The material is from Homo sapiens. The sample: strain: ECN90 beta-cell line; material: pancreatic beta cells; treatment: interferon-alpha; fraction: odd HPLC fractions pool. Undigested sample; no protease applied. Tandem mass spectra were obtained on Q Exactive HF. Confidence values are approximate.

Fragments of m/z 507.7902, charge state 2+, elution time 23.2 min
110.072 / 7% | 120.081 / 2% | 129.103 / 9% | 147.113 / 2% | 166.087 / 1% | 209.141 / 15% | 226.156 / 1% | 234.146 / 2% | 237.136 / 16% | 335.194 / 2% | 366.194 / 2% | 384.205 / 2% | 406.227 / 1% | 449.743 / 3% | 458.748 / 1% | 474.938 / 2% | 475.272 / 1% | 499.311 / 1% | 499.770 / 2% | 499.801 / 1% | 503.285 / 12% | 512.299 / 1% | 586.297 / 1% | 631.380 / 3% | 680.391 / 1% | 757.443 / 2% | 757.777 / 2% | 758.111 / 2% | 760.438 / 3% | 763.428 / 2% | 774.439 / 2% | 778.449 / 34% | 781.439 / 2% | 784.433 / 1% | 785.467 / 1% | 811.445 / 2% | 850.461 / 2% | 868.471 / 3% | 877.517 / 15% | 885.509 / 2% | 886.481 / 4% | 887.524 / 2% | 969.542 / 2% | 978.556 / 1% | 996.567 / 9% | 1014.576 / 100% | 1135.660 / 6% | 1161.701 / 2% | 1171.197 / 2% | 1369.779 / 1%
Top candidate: HVFKPATSK (0.99)
Modifications: none | Monoisotopic mass: 1013.5658 Da | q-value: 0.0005 | Source protein: Cap-specific mRNA (nucleoside-2'-O-)-methyltransferase 2 (CMTR2, Q8IYT2) | Precursor neutral mass: 1013.566 Da
Labelled peaks:
110.072 / 7% <imm. H> | 120.081 / 2% <imm. F> | 129.103 / 9% <y1-H2O> | 147.113 / 2% <y1> | 166.087 / 1% <unassigned> | 209.141 / 15% <a2> | 226.156 / 1% <int KP> | 234.146 / 2% <y2> | 237.136 / 16% <b2> | 335.194 / 2% <y3> | 366.194 / 2% <b3-H2O> | 384.205 / 2% <b3> | 406.227 / 1% <y4> | 449.743 / 3% <unassigned> | 458.748 / 1% <unassigned> | 474.938 / 2% <unassigned> | 475.272 / 1% <unassigned> | 499.311 / 1% <unassigned> | 499.770 / 2% <unassigned> | 499.801 / 1% <unassigned> | 503.285 / 12% <y5> | 512.299 / 1% <b4> | 586.297 / 1% <unassigned> | 631.380 / 3% <y6> | 680.391 / 1% <b6> | 757.443 / 2% <unassigned> | 757.777 / 2% <unassigned> | 758.111 / 2% <unassigned> | 760.438 / 3% <y7-H2O> | 763.428 / 2% <b7-H2O> | 774.439 / 2% <unassigned> | 778.449 / 34% <y7> | 781.439 / 2% <b7> | 784.433 / 1% <unassigned> | 785.467 / 1% <unassigned> | 811.445 / 2% <unassigned> | 850.461 / 2% <b8-H2O> | 868.471 / 3% <b8> | 877.517 / 15% <y8> | 885.509 / 2% <unassigned> | 886.481 / 4% <unassigned> | 887.524 / 2% <unassigned> | 969.542 / 2% <unassigned> | 978.556 / 1% <unassigned> | 996.567 / 9% <unassigned> | 1014.576 / 100% <precursor> | 1135.660 / 6% <unassigned> | 1161.701 / 2% <unassigned> | 1171.197 / 2% <unassigned> | 1369.779 / 1% <unassigned>